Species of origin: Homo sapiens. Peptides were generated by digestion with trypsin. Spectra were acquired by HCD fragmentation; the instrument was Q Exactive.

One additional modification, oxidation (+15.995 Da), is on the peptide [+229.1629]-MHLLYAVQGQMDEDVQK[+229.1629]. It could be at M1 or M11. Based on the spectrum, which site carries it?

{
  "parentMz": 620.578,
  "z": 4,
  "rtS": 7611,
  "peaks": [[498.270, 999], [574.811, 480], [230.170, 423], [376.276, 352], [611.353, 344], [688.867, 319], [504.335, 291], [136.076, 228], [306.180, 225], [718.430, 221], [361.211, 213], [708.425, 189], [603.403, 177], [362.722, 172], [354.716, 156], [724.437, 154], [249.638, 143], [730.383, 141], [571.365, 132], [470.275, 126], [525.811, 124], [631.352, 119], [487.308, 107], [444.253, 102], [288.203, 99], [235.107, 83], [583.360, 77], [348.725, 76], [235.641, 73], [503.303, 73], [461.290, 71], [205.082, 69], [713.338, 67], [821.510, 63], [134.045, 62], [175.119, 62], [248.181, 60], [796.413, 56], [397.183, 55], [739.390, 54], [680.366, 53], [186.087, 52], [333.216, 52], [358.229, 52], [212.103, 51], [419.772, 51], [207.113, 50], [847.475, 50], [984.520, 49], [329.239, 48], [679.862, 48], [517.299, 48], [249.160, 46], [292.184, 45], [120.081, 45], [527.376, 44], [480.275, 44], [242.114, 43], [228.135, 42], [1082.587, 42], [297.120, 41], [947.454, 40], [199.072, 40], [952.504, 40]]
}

Checked against b3(2+) at 306.180, b2 at 498.270 and b3 at 611.353: M11 fits, no fit for M1. It is on M11, making the peptide [+229.1629]-MHLLYAVQGQM[+15.9949]DEDVQK[+229.1629].

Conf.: probable
Peaks accounted for:
136.08  immonium Y
186.09  int(QG)
207.11  int(YA-CO)
228.14  int(VQ)
230.17  intact tag
235.11  int(YA)
249.64  b2(2+)
306.18  b3(2+)
333.22  a1
361.21  b1
362.72  b4(2+)
376.28  y1
444.25  b5(2+)
470.28  a2
487.31  y2-NH3
498.27  b2
504.34  y2
583.36  a3
603.40  y3
611.35  b3
718.43  y4
724.44  b4
847.48  y5